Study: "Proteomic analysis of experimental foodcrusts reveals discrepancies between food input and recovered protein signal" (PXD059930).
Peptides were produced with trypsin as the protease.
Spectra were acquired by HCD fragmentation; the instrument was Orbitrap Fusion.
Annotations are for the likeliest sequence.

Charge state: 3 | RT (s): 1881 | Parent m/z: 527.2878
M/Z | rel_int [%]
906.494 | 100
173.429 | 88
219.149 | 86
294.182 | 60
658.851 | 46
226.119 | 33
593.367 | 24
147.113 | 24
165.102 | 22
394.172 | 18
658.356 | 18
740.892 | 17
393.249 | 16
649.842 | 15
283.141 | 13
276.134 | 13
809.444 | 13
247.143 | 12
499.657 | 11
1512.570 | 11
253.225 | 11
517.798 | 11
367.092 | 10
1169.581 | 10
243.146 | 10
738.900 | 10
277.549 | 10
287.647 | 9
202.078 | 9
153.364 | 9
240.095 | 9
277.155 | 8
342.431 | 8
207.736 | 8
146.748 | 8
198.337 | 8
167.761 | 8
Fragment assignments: 147.113 = y1, 219.149 = a2, 243.146 = int(NK), 247.143 = b2, 276.134 = int(FQ), 277.155 = y2-NH3, 294.182 = y2, 393.249 = y3, 517.798 = y9^2+, 593.367 = y5, 658.356 = y12-H2O^2+, 658.851 = y12-NH3^2+, 740.892 = y13^2+, 809.444 = y7, 906.494 = y8
Match: VFQGNKPTN[Deamidated]SIVFK
Match confidence: almost certain
Alternative assignments: -
PTMs: deamidation on N9
Molecular formula: C73H114N18O21
Calculated monoisotopic mass: 1578.8406 Da
Protein's organism: Salmo salar
Order not shown by the fragments: Q3-N5, T8-N9, S10-I11